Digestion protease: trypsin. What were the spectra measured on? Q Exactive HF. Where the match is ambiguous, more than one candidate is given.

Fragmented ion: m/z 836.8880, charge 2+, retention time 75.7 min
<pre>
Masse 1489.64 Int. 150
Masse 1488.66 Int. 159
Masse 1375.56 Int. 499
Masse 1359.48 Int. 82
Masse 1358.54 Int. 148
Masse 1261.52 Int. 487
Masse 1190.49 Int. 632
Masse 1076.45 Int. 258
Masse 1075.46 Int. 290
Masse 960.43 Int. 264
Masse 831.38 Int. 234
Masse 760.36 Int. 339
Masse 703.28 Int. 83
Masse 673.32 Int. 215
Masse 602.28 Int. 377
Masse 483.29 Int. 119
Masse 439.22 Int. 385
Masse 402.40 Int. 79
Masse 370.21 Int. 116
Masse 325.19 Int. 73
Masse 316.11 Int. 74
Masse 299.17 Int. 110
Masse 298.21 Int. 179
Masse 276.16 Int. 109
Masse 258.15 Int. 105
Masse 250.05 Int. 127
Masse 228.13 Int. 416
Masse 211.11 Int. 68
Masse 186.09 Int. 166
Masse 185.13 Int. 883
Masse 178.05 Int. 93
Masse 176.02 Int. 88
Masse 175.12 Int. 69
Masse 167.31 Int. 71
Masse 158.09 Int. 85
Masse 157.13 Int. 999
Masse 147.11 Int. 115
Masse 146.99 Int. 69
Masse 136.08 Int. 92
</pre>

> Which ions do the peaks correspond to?
mz,ion
147.11,y1
276.16,y2
439.22,y3
602.28,y4
673.32,y5
760.36,y6
831.38,y7
960.43,y8
1075.46,y9
1190.49,y10
1261.52,y11
1375.56,y12
1488.66,y13
185.13,b2
298.21,b3
483.29,b5
258.15,y2-H2O
1358.54,y12-NH3
157.13,a2
158.09,int. NA-CO
186.09,int. NA
228.13,int. LN
299.17,int. LNA
316.11,int. DEA
136.08,Y immonium

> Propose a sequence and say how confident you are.
AILNADDEASAYYEK
Est. probability: 0.99

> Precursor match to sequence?
m/z calculated: 836.8887. Resulting error: -0.8 ppm.

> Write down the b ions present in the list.
b2, b3 and b5.

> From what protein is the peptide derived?
UDP-N-acetylmuramoyl-L-alanyl-D-glutamate--2,6-diaminopimelate ligase (murE, A0ABN3Z842), residues 237 to 251.